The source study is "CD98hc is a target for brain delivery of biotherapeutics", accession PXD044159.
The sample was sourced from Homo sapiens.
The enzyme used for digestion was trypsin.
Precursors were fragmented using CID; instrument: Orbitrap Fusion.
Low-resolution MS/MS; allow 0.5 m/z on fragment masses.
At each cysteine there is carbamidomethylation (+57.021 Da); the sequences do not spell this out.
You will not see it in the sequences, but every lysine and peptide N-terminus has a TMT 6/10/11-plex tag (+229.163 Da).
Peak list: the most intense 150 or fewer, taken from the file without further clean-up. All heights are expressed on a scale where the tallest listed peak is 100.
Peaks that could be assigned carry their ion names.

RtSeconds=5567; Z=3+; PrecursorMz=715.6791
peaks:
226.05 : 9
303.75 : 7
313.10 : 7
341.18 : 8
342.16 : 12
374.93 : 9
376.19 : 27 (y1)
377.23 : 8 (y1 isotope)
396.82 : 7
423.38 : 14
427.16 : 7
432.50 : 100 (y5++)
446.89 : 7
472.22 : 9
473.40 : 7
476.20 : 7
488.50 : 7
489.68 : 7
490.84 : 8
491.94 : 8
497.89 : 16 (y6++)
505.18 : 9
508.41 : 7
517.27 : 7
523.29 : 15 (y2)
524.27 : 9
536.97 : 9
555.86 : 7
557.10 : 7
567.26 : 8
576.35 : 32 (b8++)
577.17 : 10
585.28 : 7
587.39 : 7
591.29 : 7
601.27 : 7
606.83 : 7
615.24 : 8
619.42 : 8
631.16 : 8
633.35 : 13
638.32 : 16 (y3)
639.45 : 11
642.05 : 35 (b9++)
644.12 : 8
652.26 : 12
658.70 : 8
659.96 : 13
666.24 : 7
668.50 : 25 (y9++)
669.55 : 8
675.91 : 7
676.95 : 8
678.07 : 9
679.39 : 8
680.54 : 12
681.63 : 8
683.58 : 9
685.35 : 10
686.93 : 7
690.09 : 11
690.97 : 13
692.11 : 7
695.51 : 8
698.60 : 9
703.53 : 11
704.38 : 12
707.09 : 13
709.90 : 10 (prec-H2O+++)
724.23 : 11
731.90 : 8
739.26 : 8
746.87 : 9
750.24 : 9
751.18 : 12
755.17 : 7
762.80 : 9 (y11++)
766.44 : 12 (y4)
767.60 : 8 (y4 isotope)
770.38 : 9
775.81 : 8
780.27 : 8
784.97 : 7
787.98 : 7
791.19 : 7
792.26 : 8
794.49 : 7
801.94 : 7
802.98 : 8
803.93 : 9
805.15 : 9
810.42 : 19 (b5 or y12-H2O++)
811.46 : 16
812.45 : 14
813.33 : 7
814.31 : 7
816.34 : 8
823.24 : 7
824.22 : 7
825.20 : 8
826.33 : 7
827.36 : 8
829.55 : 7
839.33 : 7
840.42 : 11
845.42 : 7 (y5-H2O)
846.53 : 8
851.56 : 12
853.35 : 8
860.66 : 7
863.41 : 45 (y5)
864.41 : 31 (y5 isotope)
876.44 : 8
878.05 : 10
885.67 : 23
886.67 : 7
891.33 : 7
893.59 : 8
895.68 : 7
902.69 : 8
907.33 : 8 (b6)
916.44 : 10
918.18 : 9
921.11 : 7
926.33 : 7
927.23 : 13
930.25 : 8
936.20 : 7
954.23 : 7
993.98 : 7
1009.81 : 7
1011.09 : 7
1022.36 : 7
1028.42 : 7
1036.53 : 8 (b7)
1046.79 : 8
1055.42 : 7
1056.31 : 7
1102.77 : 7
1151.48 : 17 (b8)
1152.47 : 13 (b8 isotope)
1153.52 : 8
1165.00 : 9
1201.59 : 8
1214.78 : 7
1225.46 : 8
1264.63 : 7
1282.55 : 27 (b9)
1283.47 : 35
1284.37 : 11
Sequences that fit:
- YDNTSPEDMPQDFK - confident, 99%
Calculated mass: 2144.0138 Da | Error: +0.8 ppm | Share of listed intensity explained: 30% | Bond coverage: 10 of 13 | Organism: Homo sapiens